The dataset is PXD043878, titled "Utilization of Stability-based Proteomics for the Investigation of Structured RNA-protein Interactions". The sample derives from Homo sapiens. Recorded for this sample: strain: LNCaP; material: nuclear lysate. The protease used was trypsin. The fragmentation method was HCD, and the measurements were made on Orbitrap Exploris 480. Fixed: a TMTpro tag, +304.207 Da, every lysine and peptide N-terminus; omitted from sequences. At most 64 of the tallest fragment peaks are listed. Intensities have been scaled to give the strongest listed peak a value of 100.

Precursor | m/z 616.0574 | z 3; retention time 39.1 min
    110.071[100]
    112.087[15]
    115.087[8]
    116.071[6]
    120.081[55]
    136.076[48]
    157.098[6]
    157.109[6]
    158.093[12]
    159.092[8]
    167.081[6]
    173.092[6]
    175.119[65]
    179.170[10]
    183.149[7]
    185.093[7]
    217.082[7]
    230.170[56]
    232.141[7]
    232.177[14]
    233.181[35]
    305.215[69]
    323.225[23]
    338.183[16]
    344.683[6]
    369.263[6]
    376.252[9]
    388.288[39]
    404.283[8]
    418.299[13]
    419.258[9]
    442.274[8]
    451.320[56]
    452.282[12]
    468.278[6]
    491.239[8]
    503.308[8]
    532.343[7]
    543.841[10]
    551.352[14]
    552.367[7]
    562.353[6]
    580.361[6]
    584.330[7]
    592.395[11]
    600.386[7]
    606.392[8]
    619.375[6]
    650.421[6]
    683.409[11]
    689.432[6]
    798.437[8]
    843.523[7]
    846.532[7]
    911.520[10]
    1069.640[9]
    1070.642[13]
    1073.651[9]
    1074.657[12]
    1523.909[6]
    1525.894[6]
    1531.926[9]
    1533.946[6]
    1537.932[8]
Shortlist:
1. KVVLDTMK | 0.90
Modified residues: only the fixed ones | Formula: C65[13C]21H151N13[15N]6O21S | Monoisotopic mass: 1845.1579 Da | Precursor error: -4.1 ppm | Explained intensity: 16% | Bond coverage: 5 of 7 | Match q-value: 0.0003 | Source protein: KRR1 small subunit processome component homolog (KRR1, Q13601) | Residues: 204-211 | Protein's organism: Homo sapiens | Observed mass: 1845.150 Da | Order not shown by the fragments: T6-M7
Peak annotations:
y1 451.32
y3 683.41
y4 798.44
y5 911.52
b1^2 369.26
b7-H2O^2 689.43
tag ion 305.22